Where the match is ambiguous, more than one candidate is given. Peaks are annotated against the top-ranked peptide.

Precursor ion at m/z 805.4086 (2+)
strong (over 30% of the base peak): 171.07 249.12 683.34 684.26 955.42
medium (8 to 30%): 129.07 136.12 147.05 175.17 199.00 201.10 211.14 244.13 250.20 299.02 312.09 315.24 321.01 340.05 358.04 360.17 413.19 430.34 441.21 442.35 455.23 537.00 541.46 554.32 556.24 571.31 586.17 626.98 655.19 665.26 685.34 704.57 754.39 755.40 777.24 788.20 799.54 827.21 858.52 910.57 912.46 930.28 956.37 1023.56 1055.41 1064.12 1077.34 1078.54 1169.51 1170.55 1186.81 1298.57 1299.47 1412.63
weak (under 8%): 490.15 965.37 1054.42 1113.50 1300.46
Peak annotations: {"129.07": "y1-H2O+", "147.05": "y1+", "171.07": "a2+", "199.00": "b2+", "312.09": "b3+", "360.17": "y4+", "413.19": "a4+", "441.21": "b4+", "556.24": "b5+", "586.17": "y6+", "655.19": "b6+", "665.26": "y7-H2O+", "683.34": "y7+", "754.39": "y8+", "955.42": "y10+", "956.37": "y10+ 13C", "1054.42": "y11+", "1169.51": "y12+", "1298.57": "y13+"}
Proposed peptide: TPIEDVNSAPPEGGVK
Confidence: 0.99
Next best: n/a
PTMs: none
Precursor mass error: +1.9 ppm
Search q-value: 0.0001
Source protein: Protein arginine N-methyltransferase 1-A (prmt1-a, Q8AV13)
Species: Xenopus laevis
Order not fixed by the main ion series: T1-P2, N7-S8, P11-E12, G13-V15

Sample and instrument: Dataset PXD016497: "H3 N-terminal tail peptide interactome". Biological source: Xenopus laevis. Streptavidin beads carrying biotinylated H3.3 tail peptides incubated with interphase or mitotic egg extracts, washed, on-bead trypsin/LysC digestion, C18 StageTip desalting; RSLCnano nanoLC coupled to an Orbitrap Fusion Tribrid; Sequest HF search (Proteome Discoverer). Sample conditions: material: egg extract; extract: biotinylated H3.3 N-terminal tail peptide pull-down, streptavidin beads. Digest: trypsin. Fragmentation by HCD. Low-resolution MS/MS; allow 0.5 m/z on fragment masses.